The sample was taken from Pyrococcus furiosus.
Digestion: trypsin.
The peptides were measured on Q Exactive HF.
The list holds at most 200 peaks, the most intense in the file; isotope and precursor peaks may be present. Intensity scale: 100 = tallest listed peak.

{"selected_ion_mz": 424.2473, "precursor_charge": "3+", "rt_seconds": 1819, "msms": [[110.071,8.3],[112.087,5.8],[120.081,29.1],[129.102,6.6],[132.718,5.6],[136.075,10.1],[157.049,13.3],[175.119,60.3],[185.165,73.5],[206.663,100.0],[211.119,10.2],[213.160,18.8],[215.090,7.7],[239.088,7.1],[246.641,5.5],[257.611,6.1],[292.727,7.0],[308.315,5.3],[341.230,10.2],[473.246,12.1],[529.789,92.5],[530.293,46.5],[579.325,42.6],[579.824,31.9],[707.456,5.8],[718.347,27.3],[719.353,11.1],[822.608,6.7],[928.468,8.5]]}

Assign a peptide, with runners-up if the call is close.
IVIARPPFSDR
Est. probability: 99%
Next best: none in contention

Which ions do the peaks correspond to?
- 112.09: R-NH3 immonium
- 120.08: F immonium
- 175.12: y1
- 185.17: a2
- 213.16: b2
- 341.23: int IAR
- 473.25: y8(2+)
- 529.79: y9(2+)
- 530.29: y9(2+) 13C
- 579.33: y10(2+)
- 579.82: y10(2+) 13C
- 718.35: y6
- 719.35: y6 13C
- 928.47: y8-NH3

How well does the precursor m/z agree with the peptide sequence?
Compared with the calculated m/z (424.2471), the error amounts to +0.6 ppm.

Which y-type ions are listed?
y1, y6, y8, y9 and y10.